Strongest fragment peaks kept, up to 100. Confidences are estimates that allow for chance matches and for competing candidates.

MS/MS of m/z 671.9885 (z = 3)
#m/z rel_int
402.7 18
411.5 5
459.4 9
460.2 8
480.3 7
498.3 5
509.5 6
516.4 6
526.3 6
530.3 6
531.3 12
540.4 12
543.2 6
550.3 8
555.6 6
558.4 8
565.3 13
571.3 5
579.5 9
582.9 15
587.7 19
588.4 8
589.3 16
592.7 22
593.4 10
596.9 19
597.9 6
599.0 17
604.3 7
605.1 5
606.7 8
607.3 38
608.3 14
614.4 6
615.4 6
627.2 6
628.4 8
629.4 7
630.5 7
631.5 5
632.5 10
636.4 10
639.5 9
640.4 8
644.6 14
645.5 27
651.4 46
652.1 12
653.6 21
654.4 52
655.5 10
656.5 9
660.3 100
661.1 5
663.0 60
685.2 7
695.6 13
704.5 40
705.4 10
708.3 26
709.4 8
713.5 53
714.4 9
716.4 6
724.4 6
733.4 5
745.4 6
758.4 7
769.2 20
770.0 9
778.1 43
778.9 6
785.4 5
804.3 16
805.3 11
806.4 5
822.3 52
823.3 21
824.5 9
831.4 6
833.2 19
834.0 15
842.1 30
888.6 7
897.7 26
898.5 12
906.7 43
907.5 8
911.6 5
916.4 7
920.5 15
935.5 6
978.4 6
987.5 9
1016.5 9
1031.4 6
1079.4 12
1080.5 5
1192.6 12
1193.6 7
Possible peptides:
#1 TTEQEGGKFTINTGDM[Oxidation]IR: 99%
PTMs: oxidation on M16; Calculated mass: 2012.9473 Da; Intensity explained: 34%; Cleavages seen: 12 of 17; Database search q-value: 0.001; Observed mass: 2012.944 Da; Order not fixed by the main ion series: G6-K8, D15-I17
Marked peaks: y4 = 550.3; y5 = 607.3; y6 = 708.3; y7 = 822.3; y8 = 935.5; y13(2+) = 713.5; y14(2+) = 778.1; y15(2+) = 842.1; y16(2+) = 906.7; b5 = 589.3; b8 = 831.4; b9 = 978.4; b10 = 1079.4; b10(2+) = 540.4; b11 = 1192.6; b11(2+) = 596.9; b13(2+) = 704.5; b17(2+) = 920.5; y5 M+1 = 608.3; y6 M+1 = 709.4; y7 M+1 = 823.3; b10 M+1 = 1080.5; b11 M+1 = 1193.6

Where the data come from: Proteins were cut into peptides with trypsin. MS instrument: LTQ Orbitrap Velos | fragmentation: CID. Expect fragment mass errors of up to 0.5 m/z.